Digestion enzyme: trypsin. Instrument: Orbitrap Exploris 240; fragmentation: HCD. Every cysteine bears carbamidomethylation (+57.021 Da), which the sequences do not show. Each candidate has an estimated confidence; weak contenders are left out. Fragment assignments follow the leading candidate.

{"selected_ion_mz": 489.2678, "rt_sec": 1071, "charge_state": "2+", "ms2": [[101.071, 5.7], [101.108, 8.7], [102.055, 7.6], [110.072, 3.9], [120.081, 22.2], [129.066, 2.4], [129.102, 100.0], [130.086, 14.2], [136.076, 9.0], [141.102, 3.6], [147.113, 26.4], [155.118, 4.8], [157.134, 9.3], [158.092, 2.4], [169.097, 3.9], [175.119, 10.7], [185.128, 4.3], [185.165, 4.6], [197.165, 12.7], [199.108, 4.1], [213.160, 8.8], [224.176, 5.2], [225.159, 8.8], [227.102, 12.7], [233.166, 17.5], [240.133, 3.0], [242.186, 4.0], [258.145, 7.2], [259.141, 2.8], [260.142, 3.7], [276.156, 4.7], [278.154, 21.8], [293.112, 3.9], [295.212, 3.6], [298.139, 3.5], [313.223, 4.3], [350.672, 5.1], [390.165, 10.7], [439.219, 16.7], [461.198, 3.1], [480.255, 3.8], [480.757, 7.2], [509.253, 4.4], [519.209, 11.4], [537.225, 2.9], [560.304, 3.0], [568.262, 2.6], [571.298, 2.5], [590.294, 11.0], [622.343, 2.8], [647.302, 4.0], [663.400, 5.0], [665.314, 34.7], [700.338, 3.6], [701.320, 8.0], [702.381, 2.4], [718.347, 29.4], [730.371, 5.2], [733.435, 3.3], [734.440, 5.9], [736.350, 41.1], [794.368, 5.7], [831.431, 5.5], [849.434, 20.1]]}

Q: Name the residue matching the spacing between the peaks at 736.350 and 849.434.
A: The interval measures 113.084 and matches leucine or isoleucine (L/I), residue mass 113.084.

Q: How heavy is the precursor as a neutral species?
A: 976.521 Da [(m/z − 1.00728) × 2].

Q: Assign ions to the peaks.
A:
* 147.113 = y1 +K
* 276.156 = y2 +E
* 439.219 = y3 +Y
* 568.262 = y4 +E
* 665.314 = y5 +P
* 736.350 = y6 +A
* 849.434 = y7 +L
* 242.186 = b2 +KL
* 313.223 = b3 +A
* 702.381 = b6 +PEY
* 831.431 = b7 +E
* 129.102 = y1-H2O
* 130.086 = y1-NH3
* 258.145 = y2-H2O
* 647.302 = y5-H2O
* 718.347 = y6-H2O
* 224.176 = b2-H2O
* 225.159 = b2-NH3
* 295.212 = b3-H2O
* 101.108 = a1
* 480.757 = precursor-NH3 2+
* 141.102 = internal AP-CO
* 157.134 = internal LA-CO
* 169.097 = internal AP
* 185.128 = internal LA
* 199.108 = internal PE-CO
* 227.102 = internal PE
* 293.112 = internal EY
* 298.139 = internal APE
* 390.165 = internal PEY
* 519.209 = internal PEYE
* 102.055 = imm E
* 136.076 = imm Y

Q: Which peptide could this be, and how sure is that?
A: KLAPEYEK
Posterior probability: 0.99
Runners-up: none